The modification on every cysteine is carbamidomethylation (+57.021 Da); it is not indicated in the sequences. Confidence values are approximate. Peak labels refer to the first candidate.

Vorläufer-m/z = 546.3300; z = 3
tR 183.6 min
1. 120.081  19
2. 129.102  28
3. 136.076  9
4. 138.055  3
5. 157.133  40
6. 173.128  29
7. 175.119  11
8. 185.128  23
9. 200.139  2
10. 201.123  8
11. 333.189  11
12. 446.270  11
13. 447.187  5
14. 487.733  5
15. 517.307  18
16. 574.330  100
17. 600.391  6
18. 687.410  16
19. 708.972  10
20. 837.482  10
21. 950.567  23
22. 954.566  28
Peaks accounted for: y1 +R 175.119 | y3 +TG 333.189 | y4 +I 446.270 | y5 +A 517.307 | y6 +G 574.330 | y7 +I 687.410 | y10 +PGI 954.566 | b2 +AL 185.128 | b9 837.482 | b10 +I 950.567 | a2 157.133 | AK internal 200.139
Proposed sequence: ALLDAKAPGIIGAITGR [near certain]
Modifications: none | Calculated mass: 1635.9672 Da | Matched intensity: 71% | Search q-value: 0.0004 | Protein match: 1-(5-phosphoribosyl)-5-[(5-phosphoribosylamino)methylideneamino] imidazole-4-carboxamide isomerase (hisA, Q88R42) | Position in protein: 208-224 | Neutral mass: 1635.968 Da

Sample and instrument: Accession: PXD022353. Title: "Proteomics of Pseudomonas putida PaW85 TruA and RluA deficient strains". The specimen is from Pseudomonas putida KT2440. Recorded for this sample: strain: PaW85 (KT2440 isogenic); material: whole cells; genotype: truA deletion; medium: M9 glucose + casamino acids; time: mid-log phase. Protease for the digest: trypsin. Instrument: LTQ Orbitrap XL.